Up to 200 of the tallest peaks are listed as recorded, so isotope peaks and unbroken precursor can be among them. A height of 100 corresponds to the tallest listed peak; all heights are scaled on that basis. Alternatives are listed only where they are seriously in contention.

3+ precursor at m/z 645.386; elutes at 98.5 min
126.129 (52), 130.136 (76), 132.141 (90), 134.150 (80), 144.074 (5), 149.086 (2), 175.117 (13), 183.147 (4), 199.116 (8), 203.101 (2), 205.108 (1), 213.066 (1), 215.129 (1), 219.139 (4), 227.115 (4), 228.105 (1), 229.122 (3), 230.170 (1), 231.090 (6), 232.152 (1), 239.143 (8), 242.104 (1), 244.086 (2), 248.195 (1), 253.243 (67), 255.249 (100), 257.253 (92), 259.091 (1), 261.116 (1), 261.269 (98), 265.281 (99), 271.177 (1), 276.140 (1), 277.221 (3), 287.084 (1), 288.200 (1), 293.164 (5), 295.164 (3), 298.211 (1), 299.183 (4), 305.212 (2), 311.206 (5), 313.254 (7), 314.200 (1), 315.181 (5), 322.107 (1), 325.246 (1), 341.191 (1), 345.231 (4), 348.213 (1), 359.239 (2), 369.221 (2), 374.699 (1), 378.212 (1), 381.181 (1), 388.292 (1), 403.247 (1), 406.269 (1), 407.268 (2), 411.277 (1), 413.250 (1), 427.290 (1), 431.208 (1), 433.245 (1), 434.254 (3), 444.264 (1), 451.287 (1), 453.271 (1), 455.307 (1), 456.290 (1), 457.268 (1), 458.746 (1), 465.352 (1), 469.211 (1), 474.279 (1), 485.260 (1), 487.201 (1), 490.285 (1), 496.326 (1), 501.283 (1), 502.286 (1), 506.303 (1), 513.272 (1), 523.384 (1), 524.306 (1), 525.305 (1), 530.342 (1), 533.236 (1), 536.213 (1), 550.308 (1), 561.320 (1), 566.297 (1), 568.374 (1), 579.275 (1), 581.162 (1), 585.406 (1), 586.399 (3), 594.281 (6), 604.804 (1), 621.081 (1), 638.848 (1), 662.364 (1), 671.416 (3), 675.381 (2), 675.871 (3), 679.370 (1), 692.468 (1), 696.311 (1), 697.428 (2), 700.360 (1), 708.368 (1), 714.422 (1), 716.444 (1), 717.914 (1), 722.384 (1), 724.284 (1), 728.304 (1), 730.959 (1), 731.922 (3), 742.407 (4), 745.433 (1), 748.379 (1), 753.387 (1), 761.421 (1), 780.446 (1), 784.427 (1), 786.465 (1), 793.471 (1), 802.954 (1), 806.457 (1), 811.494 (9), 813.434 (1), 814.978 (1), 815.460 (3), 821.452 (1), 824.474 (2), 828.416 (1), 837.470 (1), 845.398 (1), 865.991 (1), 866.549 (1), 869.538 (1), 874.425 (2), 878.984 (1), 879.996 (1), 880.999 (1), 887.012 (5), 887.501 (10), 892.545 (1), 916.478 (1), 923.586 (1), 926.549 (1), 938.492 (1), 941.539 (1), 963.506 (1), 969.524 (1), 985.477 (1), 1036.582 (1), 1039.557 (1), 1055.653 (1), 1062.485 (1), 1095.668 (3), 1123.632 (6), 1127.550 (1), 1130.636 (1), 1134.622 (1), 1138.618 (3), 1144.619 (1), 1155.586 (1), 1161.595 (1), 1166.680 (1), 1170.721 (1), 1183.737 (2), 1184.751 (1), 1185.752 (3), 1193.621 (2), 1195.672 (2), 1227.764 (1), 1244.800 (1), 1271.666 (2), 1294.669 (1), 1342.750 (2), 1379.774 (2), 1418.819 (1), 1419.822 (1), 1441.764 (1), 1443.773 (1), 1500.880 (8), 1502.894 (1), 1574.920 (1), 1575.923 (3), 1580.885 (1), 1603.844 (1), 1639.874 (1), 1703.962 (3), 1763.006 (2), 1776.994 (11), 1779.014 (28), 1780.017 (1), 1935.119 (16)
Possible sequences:
1. (+304.21)-EC(+57.02)PK(+304.21)PELLAIR: 65%
Fragment assignments: 126.129 [reporter ion] | 130.136 [reporter ion] | 132.141 [reporter ion] | 134.150 [reporter ion] | 175.117 [y1] | 271.177 [y2-17] | 288.200 [y2] | 305.212 [intact tag] | 359.239 [y3] | 434.254 [b1] | 566.297 [a2] | 568.374 [y5-17] | 585.406 [y5] | 594.281 [b2] | 675.381 [b6^2] | 697.428 [y6-17] | 731.922 [b7^2] | 811.494 [y7] | 814.978 [b9-18^2] | 815.460 [b9-17^2] | 1123.632 [b4] | 1500.880 [y10] | 1575.923 [b8]

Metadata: In terms of species, the sample is from Cricetulus griseus. Conditions of this sample: run type: fraction series; strain: CHO-K1 GS; material: cells; extract: tryptic peptides, high pH reversed-phase fraction; fraction: fraction 3. The peptides result from digestion with trypsin. Spectrometer: timsTOF Pro.